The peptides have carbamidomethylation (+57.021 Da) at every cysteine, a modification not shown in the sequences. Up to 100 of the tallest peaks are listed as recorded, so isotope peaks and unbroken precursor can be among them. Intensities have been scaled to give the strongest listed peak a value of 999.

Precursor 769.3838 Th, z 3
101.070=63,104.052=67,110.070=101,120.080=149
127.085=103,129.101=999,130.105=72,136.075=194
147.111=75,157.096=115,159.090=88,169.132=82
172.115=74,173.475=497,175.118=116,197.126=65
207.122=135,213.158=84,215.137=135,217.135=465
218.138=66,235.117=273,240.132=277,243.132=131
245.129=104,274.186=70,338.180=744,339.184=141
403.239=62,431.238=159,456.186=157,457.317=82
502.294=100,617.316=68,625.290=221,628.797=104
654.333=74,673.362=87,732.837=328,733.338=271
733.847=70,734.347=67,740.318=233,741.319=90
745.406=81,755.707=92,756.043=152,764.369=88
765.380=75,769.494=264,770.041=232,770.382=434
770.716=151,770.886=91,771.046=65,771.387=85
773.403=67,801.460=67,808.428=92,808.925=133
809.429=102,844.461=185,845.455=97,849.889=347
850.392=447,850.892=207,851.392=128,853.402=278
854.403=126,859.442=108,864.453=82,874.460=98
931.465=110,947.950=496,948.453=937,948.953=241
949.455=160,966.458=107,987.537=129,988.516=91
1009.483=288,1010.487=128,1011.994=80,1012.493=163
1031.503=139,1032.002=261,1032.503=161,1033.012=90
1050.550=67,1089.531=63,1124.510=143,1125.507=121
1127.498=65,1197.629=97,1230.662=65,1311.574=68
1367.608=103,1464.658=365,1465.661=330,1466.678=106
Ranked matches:
* MLSNNMASVEELKEIDVEVR - 90%
Precursor mass error: +0.1 ppm; Bonds covered: 8 of 19; Measured neutral mass: 2305.130 Da; Order taken from the database: M1-L2, S3-M6, A7-L12, E14-I15, V17-E18
Annotated peaks: 104.052 [imm. M]; 175.118 [y1]; 217.135 [a2]; 218.138 [a2 iso1]; 245.129 [b2]; 274.186 [y2]; 502.294 [y4]; 617.316 [y5]; 808.428 [y14^2]; 808.925 [y14^2 iso1]; 809.429 [y14^2 iso2]; 859.442 [y7]; 987.537 [y8]; 1031.503 [y18^2]; 1032.002 [y18^2 iso1]; 1032.503 [y18^2 iso2]; 1033.012 [y18^2 iso3]

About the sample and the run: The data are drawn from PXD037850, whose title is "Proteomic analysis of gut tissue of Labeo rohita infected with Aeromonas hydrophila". Sampled organism(s): Labeo rohita. Experimental condition: material: intestine tissue; treatment: vehicle (PBS injection); time: 48 hours post infection. Protease: trypsin. How were the spectra acquired? On Orbitrap Fusion, using HCD.